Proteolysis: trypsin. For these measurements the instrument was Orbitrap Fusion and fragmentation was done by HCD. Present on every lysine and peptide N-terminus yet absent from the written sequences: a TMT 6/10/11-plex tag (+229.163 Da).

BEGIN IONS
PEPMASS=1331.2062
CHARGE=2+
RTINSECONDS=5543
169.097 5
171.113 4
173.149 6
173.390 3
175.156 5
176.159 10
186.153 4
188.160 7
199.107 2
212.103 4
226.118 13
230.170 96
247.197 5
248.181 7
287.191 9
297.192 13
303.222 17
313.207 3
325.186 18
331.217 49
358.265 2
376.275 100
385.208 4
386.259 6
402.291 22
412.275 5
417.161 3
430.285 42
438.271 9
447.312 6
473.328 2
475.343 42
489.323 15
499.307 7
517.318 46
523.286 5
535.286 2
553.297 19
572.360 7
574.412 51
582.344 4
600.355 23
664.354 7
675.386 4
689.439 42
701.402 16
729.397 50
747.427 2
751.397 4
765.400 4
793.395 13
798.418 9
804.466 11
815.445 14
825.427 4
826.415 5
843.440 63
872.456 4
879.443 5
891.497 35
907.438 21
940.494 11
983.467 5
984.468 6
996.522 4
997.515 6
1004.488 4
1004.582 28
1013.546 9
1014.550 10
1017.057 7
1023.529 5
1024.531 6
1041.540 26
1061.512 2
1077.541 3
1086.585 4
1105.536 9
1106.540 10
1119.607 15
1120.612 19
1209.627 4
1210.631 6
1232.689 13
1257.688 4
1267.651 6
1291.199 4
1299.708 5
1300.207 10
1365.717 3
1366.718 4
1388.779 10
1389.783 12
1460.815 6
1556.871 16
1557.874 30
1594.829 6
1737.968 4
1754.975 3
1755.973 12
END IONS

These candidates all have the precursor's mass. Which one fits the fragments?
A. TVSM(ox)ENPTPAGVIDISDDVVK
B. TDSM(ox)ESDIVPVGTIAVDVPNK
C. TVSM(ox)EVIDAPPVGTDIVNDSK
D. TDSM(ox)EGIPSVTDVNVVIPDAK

TVSM(ox)ENPTPAGVIDISDDVVK, choice A.

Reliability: very strong
Fragment annotation:
376.28: y1
230.17: tag ion
843.44: b6-CH4SO
574.41: y3
729.40: b5-CH4SO
331.22: b1
517.32: b3
475.34: y2
430.29: b2
689.44: y4
891.50: y6
1004.58: y7
1041.54: b8-CH4SO
600.36: b4-CH4SO
402.29: a2
907.44: b6
1120.61: y8 isotope
553.30: internal PAGVID
325.19: internal PAGV
303.22: a1
1556.87: y13
1119.61: y8
489.32: a3
1232.69: y9
226.12: internal PAG
793.40: b5
1389.78: y11 isotope
804.47: y5
940.49: b7-CH4SO
1388.78: y11
1106.54: b8 isotope
438.27: internal PAGVI
1105.54: b8
664.35: b4
499.31: b3-H2O
523.29: internal PTPAGV
879.44: a6
412.28: b2-H2O
169.10: internal PA
765.40: a5
171.11: internal PT-CO
1366.72: b12-CH4SO isotope
212.10: internal NP
1209.63: b10-CH4SO
1004.49: b7
385.21: internal GVID
417.16: internal SDDV
1077.54: a8
1754.98: y15
1365.72: b12-CH4SO
199.11: internal PT
358.27: y1-H2O